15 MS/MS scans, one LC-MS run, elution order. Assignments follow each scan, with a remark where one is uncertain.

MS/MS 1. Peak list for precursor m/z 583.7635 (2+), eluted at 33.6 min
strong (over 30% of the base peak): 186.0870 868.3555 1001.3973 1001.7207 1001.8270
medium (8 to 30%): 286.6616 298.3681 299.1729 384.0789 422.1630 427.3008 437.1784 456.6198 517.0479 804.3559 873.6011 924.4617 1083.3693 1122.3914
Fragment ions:
- 868.3555: y7
- 186.0870: b2
- 299.1729: b3
- 804.3559: y7-64
Rank 1: GQISPEM(ox)M(ox)NK, 60%

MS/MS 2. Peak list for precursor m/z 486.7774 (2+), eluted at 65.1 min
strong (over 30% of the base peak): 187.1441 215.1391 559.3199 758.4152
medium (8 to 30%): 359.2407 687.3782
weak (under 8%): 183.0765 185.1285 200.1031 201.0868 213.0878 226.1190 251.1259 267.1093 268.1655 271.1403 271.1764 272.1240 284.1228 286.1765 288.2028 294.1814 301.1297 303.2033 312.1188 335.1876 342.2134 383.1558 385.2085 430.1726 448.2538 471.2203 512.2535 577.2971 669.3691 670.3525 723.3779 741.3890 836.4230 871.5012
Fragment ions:
- 288.2028: y2
- 359.2407: y3
- 559.3199: y5
- 687.3782: y6
- 758.4152: y7
- 871.5012: y8
- 215.1391: b2
- 286.1765: b3
- 271.1764: y2-17
- 342.2134: y3-17
- 669.3691: y6-18
- 670.3525: y6-17
- 335.1876: y6-18^2+
- 741.3890: y7-17
- 268.1655: b3-18
- 187.1441: a2
- 183.0765: internal-AE-18
- 185.1285: internal-LA
- 200.1031: internal-AQ
- 201.0868: internal-AE
- 271.1403: internal-AQA
- 272.1240: internal-AEA
- 385.2085: internal-AEAL
Rank 1: TLAQAEALR, 99%

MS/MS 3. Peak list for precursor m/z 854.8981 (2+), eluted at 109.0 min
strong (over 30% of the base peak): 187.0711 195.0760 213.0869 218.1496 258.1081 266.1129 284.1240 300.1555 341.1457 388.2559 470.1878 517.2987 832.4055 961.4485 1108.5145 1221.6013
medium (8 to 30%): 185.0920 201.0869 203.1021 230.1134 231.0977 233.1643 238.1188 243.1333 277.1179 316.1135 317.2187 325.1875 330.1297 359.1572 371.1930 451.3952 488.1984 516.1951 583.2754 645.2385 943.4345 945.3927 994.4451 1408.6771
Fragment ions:
- 218.1496: y2
- 317.2187: y3
- 388.2559: y4
- 517.2987: y5
- 832.4055: y8
- 961.4485: y9
- 1108.5145: y10
- 1221.6013: y11
- 231.0977: b2
- 359.1572: b4
- 488.1984: b5
- 943.4345: y9-18
- 213.0869: b2-18
- 284.1240: b3-18
- 341.1457: b4-18
- 470.1878: b5-18
- 583.2754: b6-18
- 203.1021: a2
- 187.0711: internal-GE
- 201.0869: internal-EA
- 230.1134: internal-TAG
- 243.1333: internal-EL
- 258.1081: internal-AGE
- 277.1179: internal-FE
- 300.1555: internal-GEL
- 316.1135: internal-EGE
- 330.1297: internal-EEA
- 371.1930: internal-AGEL
Rank 1: ETAGELFEGEEEAVAK, 99%

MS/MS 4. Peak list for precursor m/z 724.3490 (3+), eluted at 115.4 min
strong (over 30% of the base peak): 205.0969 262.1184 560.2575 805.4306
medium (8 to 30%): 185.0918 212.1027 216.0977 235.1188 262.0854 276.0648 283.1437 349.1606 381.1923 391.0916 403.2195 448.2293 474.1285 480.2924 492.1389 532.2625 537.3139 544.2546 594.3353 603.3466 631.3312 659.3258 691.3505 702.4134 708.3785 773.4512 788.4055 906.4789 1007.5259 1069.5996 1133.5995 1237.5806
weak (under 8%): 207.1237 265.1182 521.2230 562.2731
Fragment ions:
- 603.3466: y5
- 702.4134: y6
- 773.4512: y7
Rank 1: LDPPGNSM(ox)QGANAEAVVESLR, 60%

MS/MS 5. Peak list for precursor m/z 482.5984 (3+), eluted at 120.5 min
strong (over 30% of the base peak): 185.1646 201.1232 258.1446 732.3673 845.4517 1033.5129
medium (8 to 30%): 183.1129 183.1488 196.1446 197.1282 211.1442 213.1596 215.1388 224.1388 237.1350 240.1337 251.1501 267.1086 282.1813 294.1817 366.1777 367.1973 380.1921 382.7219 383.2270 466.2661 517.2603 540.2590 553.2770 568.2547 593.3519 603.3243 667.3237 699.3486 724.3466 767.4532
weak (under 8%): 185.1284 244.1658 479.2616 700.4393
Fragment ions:
- 367.1973: y3
- 466.2661: y4
- 603.3243: y5
- 732.3673: y6
- 845.4517: y7
- 1033.5129: y9
- 517.2603: y9^2+
- 213.1596: b2
- 282.1813: b3-18
- 185.1646: a2
- 183.1129: internal-SI-18
- 201.1232: internal-SI
- 237.1350: internal-HV
- 240.1337: internal-SIG-18
- 258.1446: internal-SIG
- 267.1086: internal-EH
- 366.1777: internal-EHV
- 380.1921: internal-IEH
- 479.2616: internal-IEHV
Rank 1: IVSIGMIEHVGYK, 99%

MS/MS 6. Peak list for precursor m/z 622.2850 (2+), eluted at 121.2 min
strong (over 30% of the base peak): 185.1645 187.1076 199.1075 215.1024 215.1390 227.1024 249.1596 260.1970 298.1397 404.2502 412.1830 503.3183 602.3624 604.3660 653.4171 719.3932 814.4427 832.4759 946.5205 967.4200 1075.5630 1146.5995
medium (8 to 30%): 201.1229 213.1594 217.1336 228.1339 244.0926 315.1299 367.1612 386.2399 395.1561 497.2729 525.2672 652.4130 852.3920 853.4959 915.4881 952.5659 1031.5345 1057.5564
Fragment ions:
- 852.3920: y7
- 967.4200: y8
- 249.1596: a2
Rank 1: YIDWSSVMDK, 60%

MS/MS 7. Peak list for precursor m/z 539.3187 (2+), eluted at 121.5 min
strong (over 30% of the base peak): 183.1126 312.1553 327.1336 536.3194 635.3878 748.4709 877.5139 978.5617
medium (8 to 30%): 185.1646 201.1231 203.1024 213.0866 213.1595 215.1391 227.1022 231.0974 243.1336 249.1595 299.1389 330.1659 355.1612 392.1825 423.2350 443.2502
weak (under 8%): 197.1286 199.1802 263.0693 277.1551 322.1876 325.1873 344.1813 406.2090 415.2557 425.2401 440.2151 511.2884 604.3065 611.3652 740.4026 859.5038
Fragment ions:
- 322.1876: y2
- 423.2350: y3
- 536.3194: y4
- 635.3878: y5
- 748.4709: y6
- 877.5139: y7
- 978.5617: y8
- 201.1231: b2
- 330.1659: b3
- 443.2502: b4
- 406.2090: y3-17
- 859.5038: y7-18
- 183.1126: b2-18
- 312.1553: b3-18
- 425.2401: b4-18
- 415.2557: a4
- 185.1646: internal-IV-28
- 197.1286: internal-IT-18
- 203.1024: internal-TE-28
- 213.0866: internal-TE-18
- 213.1595: internal-IV
- 215.1391: internal-IT
- 231.0974: internal-TE
- 243.1336: internal-EI
- 344.1813: internal-TEI
Rank 1: VTEIVITFR, 99%

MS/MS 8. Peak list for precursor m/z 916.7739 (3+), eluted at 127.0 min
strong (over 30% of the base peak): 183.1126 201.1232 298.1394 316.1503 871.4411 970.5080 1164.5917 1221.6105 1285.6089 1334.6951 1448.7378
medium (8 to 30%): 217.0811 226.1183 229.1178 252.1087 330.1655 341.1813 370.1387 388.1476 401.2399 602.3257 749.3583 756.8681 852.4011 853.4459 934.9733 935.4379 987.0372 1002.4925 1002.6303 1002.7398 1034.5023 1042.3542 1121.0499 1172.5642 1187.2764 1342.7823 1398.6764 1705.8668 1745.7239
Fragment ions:
- 602.3257: y5
- 749.3583: y6
- 935.4379: y7
- 1034.5023: y8
- 1285.6089: y11
- 1398.6764: y12
- 756.8681: y13^2+
- 201.1232: b2
- 316.1503: b3
- 871.4411: y7-64
- 970.5080: y8-64
- 1164.5917: y10-64
- 1221.6105: y11-64
- 1334.6951: y12-64
- 1448.7378: y13-64
- 1705.8668: y16-64
- 183.1126: b2-18
- 298.1394: b3-18
- 252.1087: internal-GGH
- 330.1655: internal-TDI
- 388.1476: internal-DGNT
Rank 1: VTDIDGNTYGTVNIGGHVWM(ox)AENLR, 90%

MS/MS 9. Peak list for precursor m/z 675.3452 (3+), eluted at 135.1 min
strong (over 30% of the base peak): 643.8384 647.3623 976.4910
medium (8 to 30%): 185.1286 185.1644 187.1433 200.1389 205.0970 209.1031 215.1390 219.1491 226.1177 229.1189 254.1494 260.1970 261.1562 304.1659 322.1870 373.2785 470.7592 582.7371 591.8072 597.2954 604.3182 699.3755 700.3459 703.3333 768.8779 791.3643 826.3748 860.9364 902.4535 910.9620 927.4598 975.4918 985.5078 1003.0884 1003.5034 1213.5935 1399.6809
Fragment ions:
- 260.1970: y2
- 373.2785: y3
- 187.1433: y3^2+
- 470.7592: y8^2+
- 1213.5935: y11
- 1399.6809: y12
- 700.3459: y12^2+
- 768.8779: y13^2+
- 860.9364: y15^2+
- 205.0970: b2
- 304.1659: b3
- 826.3748: b15^2+
- 975.4918: y17-17^2+
- 322.1870: internal-IAH
Rank 1: GFVIAHWDGTHETEALIK, 90%

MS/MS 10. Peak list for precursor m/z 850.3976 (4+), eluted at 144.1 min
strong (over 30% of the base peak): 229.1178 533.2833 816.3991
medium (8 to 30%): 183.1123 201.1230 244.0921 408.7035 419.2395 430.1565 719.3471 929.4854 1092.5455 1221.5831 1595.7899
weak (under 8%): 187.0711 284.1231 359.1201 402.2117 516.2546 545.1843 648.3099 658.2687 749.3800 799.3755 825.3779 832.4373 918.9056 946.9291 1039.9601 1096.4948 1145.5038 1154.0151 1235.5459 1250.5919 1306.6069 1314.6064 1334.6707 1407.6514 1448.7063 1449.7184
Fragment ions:
- 419.2395: y3
- 533.2833: y4
- 648.3099: y5
- 719.3471: y6
- 816.3991: y7
- 408.7035: y7^2+
- 929.4854: y8
- 1092.5455: y9
- 1221.5831: y10
- 1334.6707: y11
- 1448.7063: y12
- 1595.7899: y13
- 1314.6064: y22^2+
- 229.1178: b2
- 658.2687: b7
- 1154.0151: b21^2+
- 1235.5459: b22^2+
- 402.2117: y3-17
- 516.2546: y4-17
- 799.3755: y7-17
- 1145.5038: b21-17^2+
- 201.1230: a2
- 187.0711: internal-DA
- 244.0921: internal-NE
- 284.1231: internal-PAD
- 359.1201: internal-DADG
- 1449.7184: y12 13C
Rank 1: LDADGADIEGSKNENHHFNLEYLPADNPFR, 90%

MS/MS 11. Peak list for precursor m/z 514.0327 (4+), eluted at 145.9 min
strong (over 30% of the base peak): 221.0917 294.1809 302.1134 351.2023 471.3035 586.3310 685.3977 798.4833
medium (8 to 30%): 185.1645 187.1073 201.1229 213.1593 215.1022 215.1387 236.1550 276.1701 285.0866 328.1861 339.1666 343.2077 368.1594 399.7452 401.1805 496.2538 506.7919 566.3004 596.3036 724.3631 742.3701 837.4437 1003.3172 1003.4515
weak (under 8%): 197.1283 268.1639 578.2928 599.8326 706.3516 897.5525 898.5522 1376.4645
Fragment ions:
- 471.3035: y4
- 236.1550: y4^2+
- 586.3310: y5
- 685.3977: y6
- 798.4833: y7
- 399.7452: y7^2+
- 897.5525: y8
- 506.7919: y9^2+
- 599.8326: y10^2+
- 742.3701: b7
- 339.1666: b3-18
- 596.3036: b5-18
- 724.3631: b7-18
- 837.4437: b8-18
- 215.1387: a2
- 185.1645: internal-VL-28
- 187.1073: internal-DV-28
- 213.1593: internal-VL
- 215.1022: internal-DV
- 302.1134: internal-WD
- 328.1861: internal-DVL
- 401.1805: internal-WDV
- 898.5522: y8 13C
Rank 1: ELNKEAGLWDVLVDPARK, 90%

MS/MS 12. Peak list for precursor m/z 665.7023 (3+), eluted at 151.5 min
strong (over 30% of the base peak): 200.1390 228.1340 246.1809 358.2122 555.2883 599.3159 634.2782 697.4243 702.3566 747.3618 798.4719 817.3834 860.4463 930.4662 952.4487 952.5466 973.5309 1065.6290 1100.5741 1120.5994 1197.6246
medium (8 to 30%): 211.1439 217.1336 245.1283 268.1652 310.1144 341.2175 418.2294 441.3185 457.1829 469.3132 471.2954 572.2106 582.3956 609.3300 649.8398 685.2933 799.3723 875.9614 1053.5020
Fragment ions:
- 246.1809: y2
- 418.2294: y4
- 555.2883: y5
- 702.3566: y6
- 817.3834: y7
- 930.4662: y8
- 1100.5741: y10
- 1197.6246: y11
- 599.3159: y11^2+
- 649.8398: y12^2+
- 469.3132: b4
- 582.3956: b5
- 697.4243: b6
- 798.4719: b7
- 952.5466: b9
- 1065.6290: b10
- 799.3723: y7-18
- 441.3185: a4
- 200.1390: internal-IN-28
- 228.1340: internal-IN
- 268.1652: internal-PGL
- 310.1144: internal-HGD
- 341.2175: internal-INI
- 457.1829: internal-DFHG
Rank 1: KINIIDTPGLLDFHGDVK, 99%

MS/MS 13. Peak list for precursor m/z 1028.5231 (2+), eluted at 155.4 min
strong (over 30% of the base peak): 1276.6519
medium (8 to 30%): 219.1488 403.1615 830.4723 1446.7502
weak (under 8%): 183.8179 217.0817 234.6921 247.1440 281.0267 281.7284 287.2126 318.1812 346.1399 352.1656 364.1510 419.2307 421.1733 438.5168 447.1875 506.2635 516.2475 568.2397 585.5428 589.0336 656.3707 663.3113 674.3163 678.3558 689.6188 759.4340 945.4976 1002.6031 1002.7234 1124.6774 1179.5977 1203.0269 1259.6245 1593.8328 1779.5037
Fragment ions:
- 759.4340: y7
- 830.4723: y8
- 945.4976: y9
- 1179.5977: y11
- 1276.6519: y12
- 1446.7502: y14
- 1593.8328: y15
- 247.1440: b2
- 1259.6245: y12-17
- 219.1488: a2
- 217.0817: internal-SE
- 318.1812: internal-FGI
- 346.1399: internal-SEF-18
- 364.1510: internal-SEF
- 421.1733: internal-SEFG
- 447.1875: internal-PAYD
Rank 1: FVSEFGIPAYDAGVITVDR, 90%

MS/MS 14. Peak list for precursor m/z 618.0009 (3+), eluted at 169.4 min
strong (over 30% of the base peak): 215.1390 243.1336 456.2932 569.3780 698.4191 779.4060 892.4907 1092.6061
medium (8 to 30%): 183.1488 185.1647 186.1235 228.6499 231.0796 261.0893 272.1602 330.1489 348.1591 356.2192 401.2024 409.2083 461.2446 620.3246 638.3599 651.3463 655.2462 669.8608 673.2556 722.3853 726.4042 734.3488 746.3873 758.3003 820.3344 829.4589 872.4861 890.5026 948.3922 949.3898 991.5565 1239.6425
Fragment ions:
- 409.2083: y3
- 651.3463: y6
- 722.3853: y7
- 779.4060: y8
- 892.4907: y9
- 991.5565: y10
- 1092.6061: y11
- 1239.6425: y12
- 620.3246: y12^2+
- 669.8608: y13^2+
- 726.4042: y14^2+
- 272.1602: b3
- 401.2024: b4
- 186.1235: internal-GK
- 215.1390: internal-LE-28
- 243.1336: internal-LE
- 330.1489: internal-VM(ox)T-18
- 348.1591: internal-VM(ox)T
- 356.2192: internal-LEL
- 461.2446: internal-LVM(ox)T
Rank 1: SALELVM(ox)TVIGAGGKFDK, 99%

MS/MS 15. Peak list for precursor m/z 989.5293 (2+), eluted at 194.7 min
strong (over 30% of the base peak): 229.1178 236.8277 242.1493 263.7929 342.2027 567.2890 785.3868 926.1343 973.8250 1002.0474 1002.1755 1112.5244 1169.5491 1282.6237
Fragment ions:
- 567.2890: y5
- 1112.5244: y10
- 1169.5491: y11
- 1282.6237: y12
- 229.1178: b2
- 342.2027: b3
- 242.1493: internal-LQ
Rank 1: DLILQILGDITTDGATYR, 90%

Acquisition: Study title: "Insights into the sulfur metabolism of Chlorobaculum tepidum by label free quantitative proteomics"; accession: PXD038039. The sample originates from Chlorobaculum tepidum TLS. Sample conditions: material: whole cell lysate; time: 20 hours post incubation. Proteins were subjected to digestion with trypsin. The method of fragmentation was HCD.